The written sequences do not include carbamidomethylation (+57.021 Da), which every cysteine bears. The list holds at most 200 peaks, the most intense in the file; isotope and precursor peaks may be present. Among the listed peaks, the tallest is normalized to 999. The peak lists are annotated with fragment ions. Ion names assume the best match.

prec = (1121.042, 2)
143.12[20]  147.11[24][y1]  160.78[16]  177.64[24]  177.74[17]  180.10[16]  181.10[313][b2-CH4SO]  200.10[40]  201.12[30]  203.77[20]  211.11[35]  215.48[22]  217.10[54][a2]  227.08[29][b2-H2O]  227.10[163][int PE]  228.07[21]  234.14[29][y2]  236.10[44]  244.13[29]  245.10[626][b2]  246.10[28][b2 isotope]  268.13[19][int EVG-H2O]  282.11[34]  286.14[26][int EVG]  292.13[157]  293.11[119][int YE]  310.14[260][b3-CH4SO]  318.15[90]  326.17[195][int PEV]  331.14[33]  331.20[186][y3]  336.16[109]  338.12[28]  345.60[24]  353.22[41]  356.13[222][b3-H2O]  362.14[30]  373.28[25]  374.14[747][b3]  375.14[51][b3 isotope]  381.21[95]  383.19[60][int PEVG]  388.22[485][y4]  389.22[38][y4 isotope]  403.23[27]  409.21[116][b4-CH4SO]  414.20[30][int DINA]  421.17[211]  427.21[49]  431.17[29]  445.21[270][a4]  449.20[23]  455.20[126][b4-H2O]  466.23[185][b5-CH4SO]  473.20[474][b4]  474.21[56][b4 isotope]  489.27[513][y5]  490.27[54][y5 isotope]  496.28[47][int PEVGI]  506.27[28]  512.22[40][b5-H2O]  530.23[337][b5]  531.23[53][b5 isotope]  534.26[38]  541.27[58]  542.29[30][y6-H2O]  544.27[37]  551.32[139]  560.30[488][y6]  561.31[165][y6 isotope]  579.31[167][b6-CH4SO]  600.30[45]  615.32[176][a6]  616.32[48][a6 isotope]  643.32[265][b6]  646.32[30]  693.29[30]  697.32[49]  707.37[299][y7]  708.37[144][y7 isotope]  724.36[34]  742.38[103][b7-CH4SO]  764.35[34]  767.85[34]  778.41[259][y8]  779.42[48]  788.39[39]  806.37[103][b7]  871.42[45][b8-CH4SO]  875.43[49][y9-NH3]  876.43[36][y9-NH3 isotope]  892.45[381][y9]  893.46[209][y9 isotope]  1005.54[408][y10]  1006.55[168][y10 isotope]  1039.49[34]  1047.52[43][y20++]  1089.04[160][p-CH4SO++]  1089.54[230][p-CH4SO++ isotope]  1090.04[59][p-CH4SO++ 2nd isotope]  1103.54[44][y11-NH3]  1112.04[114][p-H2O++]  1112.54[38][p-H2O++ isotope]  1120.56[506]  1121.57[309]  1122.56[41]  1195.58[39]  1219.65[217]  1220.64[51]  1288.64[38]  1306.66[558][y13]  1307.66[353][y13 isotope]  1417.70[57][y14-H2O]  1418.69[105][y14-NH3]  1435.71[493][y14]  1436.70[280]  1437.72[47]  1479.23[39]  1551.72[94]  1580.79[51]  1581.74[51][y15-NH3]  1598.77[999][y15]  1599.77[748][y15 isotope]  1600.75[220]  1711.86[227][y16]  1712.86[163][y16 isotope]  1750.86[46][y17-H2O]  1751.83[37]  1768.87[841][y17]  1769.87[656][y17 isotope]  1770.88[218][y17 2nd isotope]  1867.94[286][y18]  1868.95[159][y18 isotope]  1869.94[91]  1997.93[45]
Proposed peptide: M[Oxidation]PEVGIYESVDINAFATGPSK (99%)
Calculated monoisotopic mass: 2240.0671 Da; Explained intensity: 80%; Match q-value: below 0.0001; Taxon: Bdellovibrio bacteriovorus; Order taken from the database: S9-D11

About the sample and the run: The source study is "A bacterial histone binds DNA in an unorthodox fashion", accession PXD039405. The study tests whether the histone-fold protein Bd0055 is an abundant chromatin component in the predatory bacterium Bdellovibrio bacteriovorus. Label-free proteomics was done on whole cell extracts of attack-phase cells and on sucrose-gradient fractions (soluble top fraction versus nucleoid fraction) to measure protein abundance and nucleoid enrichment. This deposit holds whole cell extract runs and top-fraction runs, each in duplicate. The proteins were cleaved with trypsin. Fragmentation was carried out by HCD.